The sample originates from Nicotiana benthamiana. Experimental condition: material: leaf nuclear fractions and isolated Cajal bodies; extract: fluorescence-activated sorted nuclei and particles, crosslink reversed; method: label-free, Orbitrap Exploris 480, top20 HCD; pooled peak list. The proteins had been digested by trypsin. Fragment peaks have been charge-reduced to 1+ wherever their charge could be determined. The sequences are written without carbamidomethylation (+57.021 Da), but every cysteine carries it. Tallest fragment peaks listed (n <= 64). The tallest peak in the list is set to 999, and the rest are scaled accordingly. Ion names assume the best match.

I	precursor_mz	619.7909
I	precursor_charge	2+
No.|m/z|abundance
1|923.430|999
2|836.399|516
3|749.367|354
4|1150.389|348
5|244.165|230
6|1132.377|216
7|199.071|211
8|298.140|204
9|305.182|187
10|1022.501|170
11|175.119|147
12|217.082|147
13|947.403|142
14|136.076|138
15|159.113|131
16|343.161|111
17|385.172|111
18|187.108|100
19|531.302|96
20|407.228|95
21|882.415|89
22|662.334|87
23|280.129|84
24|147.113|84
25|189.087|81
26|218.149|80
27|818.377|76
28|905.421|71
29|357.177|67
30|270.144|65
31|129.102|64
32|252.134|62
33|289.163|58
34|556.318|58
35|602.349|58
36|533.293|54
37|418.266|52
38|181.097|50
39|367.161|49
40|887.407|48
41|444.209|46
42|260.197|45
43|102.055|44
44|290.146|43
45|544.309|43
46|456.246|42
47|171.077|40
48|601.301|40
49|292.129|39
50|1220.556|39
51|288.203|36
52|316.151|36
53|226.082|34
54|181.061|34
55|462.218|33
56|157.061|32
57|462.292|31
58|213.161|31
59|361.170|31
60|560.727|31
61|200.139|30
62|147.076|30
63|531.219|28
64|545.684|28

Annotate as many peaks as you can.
{"y9": 923.430, "y8": 836.399, "y7": 749.367, "b2-H2O": 199.071, "b3-H2O": 298.140, "y3": 305.182, "y10": 1022.501, "b2": 217.082, "internal SV-CO": 159.113, "b4-H2O": 385.172, "internal SV": 187.108, "y6": 662.334, "y1": 147.113, "a2": 189.087, "y2": 218.149, "y9-H2O": 905.421, "y1-H2O": 129.102, "y5": 533.293, "y4": 418.266, "a1": 102.055, "b3": 316.151, "y9++": 462.218, "internal SVSS": 361.170, "y2-H2O": 200.139}

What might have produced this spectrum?
1) ESVSSSEDISAK, 99%

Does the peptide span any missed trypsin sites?
Zero.

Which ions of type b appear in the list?
b2 and b3.

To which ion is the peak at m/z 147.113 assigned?
The peak at m/z 147.113 is assigned to y1, which represents the last residue (K), charge 1+.

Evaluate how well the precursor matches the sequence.
The theoretical value, m/z 619.7910, yields a relative error of -0.1 ppm.